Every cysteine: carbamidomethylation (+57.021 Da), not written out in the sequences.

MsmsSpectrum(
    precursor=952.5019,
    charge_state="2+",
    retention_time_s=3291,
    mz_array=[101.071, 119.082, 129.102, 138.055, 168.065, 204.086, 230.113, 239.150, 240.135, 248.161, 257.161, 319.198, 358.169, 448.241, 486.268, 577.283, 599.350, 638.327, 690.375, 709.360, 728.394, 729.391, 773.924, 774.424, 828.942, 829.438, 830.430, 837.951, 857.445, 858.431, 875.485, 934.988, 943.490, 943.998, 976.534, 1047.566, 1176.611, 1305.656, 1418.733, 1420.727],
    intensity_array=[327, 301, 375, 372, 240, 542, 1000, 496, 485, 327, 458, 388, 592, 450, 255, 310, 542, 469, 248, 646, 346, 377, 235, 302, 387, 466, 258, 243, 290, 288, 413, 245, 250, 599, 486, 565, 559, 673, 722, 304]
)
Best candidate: TQQKLEEATGKLEEATK
Probability correct: 99%
Precursor error: -0.3 ppm; Bond coverage: 13 of 16
Fragment annotation: [(230.113, "b2"), (1418.733, "y13"), (1305.656, "y12"), (943.998, "parent-NH3²⁺"), (358.169, "b3"), (1047.566, "y10"), (1176.611, "y11"), (599.350, "b5"), (976.534, "y9"), (829.438, "y15-NH3²⁺"), (257.161, "QK internal"), (448.241, "y4"), (875.485, "y8"), (319.198, "y3"), (129.102, "y1-H2O"), (728.394, "b6"), (101.071, "Q immonium"), (248.161, "y2"), (577.283, "y5"), (774.424, "y14²⁺ isotope"), (857.445, "b7"), (486.268, "b4"), (943.490, "parent-H2O²⁺"), (690.375, "y6"), (837.951, "y15²⁺"), (773.924, "y14²⁺")]

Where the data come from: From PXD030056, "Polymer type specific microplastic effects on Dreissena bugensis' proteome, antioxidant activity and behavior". The sample originates from Dreissena rostriformis bugensis. Sample conditions: material: digestive gland. Digestion enzyme: trypsin. Spectrometer: Q Exactive HF-X.